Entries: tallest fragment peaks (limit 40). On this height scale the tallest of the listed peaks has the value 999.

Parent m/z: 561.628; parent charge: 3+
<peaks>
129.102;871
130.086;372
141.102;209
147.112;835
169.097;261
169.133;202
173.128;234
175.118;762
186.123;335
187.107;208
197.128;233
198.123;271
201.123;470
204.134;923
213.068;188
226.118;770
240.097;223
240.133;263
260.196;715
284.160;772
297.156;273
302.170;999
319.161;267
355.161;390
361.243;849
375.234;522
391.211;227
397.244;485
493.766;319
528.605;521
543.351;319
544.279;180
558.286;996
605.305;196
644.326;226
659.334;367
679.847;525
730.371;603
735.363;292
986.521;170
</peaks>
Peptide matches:
1. VPQATAEAK[+57.0215]ATPAADGK, probability 0.75
Fragment assignments: {"147.112": "y1", "204.134": "y2", "319.161": "y3", "558.286": "y6", "659.334": "y7", "730.371": "y8", "986.521": "y10", "493.766": "y10^2", "644.326": "y13^2", "679.847": "y14^2", "528.605": "y16^3", "197.128": "b2", "129.102": "y1-H2O", "130.086": "y1-NH3", "186.123": "y2-H2O", "187.107": "y2-NH3", "735.363": "y15-NH3^2", "169.133": "a2", "240.133": "int PAA", "297.156": "int PQA", "355.161": "int PAAD"}

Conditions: The sample is from Mus musculus. Recorded for this sample: genotype: wild type. Peptides were produced with trypsin as the protease. The measurements used Q Exactive Plus as the mass spectrometer and HCD for fragmentation.